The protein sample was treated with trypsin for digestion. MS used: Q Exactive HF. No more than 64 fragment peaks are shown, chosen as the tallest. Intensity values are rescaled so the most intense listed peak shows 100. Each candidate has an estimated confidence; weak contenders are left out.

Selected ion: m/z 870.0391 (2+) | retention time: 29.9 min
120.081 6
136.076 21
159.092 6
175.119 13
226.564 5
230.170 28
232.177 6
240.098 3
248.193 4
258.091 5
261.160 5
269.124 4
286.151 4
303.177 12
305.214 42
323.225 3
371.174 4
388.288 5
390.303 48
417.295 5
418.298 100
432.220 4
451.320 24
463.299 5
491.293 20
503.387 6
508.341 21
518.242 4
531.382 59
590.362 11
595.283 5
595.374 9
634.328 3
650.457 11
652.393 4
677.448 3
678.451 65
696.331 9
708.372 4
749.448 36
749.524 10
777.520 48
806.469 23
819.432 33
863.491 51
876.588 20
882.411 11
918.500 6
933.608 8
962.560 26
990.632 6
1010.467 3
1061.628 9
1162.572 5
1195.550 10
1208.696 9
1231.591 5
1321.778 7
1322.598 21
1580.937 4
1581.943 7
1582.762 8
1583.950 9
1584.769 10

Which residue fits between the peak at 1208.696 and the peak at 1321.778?
The match is leucine or isoleucine (L/I): gap 113.082, residue mass 113.084.

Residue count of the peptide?
12 residues in total.

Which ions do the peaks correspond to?
120.081 imm. F, 261.160 internal IF, 269.124 internal GGPG, 305.214 tag ion, 390.303 a1, 418.298 b1, 451.320 y1, 503.387 a2, 508.341 y2, 531.382 b2, 595.374 y3, 650.457 a3, 652.393 y4, 678.451 b3, 749.448 y5, 749.524 a4, 777.520 b4, 806.469 y6, 863.491 y7, 876.588 b5, 933.608 b6, 962.560 y8, 990.632 b7, 1061.628 y9, 1208.696 y10, 1321.778 y11

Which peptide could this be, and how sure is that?
(tmtpro)-IIFVVGGPGSGK(tmtpro)
ID confidence: 0.99
Could also be: none close

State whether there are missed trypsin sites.
No.

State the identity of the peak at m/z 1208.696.
m/z 1208.696 represents y10, namely the last 10 residues (FVVGGPGSGK), charge 1+.